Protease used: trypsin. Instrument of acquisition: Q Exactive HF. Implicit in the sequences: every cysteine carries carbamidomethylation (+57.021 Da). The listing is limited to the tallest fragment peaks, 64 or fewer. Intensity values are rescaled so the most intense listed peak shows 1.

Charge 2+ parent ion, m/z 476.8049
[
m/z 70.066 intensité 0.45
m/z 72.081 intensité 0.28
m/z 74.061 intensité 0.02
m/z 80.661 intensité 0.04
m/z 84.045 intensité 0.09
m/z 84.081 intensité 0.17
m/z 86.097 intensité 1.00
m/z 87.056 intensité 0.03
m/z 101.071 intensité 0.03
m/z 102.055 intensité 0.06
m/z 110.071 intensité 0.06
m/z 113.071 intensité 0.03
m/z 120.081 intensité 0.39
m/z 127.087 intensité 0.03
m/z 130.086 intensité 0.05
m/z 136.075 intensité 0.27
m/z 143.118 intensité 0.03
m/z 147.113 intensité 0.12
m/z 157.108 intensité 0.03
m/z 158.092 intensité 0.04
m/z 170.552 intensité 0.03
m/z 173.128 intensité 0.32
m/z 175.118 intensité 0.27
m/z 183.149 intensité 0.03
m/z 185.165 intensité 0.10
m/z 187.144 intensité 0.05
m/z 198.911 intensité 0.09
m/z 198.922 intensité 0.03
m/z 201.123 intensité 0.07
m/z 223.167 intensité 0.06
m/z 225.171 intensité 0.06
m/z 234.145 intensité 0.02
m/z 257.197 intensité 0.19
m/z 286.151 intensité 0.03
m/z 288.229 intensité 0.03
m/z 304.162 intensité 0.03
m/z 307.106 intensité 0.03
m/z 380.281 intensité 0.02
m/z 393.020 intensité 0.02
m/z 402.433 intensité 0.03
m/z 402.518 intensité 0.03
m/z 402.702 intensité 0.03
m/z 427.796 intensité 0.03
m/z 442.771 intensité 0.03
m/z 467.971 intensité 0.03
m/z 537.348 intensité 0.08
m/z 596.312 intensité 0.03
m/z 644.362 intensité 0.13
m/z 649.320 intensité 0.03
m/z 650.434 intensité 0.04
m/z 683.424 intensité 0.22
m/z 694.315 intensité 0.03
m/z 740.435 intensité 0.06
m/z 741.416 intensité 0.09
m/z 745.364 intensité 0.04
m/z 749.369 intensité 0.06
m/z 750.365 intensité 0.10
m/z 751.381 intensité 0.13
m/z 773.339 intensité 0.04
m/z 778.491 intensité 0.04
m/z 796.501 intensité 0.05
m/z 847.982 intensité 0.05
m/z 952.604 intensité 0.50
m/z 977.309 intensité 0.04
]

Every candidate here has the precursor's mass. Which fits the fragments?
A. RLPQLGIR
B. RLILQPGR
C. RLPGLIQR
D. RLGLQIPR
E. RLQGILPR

RLPGLIQR, option C.

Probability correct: 99%
Peak labels:
- 70.07: imm. P
- 84.05: imm. Q-17
- 86.10: imm. L/I
- 101.07: imm. Q
- 157.11: y1-18
- 158.09: y1-17
- 175.12: y1
- 286.15: y2-17
- 537.35: b5
- 650.43: b6
- 683.42: y6
- 778.49: b7
- 796.50: y7
- 952.60: precursor